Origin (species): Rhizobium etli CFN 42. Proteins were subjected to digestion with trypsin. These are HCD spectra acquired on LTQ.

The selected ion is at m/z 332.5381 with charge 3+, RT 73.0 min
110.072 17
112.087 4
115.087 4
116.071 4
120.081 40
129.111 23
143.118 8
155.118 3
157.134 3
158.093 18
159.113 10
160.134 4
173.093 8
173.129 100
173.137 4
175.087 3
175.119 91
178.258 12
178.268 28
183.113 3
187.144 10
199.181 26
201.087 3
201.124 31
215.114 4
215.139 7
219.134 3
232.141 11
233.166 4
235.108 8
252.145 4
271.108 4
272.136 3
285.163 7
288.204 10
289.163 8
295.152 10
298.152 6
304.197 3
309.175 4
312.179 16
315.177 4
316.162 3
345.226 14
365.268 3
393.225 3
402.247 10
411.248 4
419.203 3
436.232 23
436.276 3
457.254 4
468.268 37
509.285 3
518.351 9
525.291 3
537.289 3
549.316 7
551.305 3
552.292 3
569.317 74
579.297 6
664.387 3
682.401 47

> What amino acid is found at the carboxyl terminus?
Arginine, written R.

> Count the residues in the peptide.
The peptide has 9 residues.

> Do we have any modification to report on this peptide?
Negative.

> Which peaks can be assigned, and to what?
ion	m/z
imm(H)	110.072
imm(R-NH3)	112.087
y1-NH3	158.093
a2	173.129
y1	175.119
b2-H2O	183.113
internal-LT-CO	187.144
b2	201.124
internal-LT	215.139
y5²⁺	285.163
y2-NH3	295.152
y2	312.179
b8-H2O²⁺	402.247
y3	411.248
y4	468.268
y5-H2O	551.305
y5-NH3	552.292
y5	569.317
y6-H2O	664.387
y6	682.401

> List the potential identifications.
ISLLTGVHR (0.99)

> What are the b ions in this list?
b2.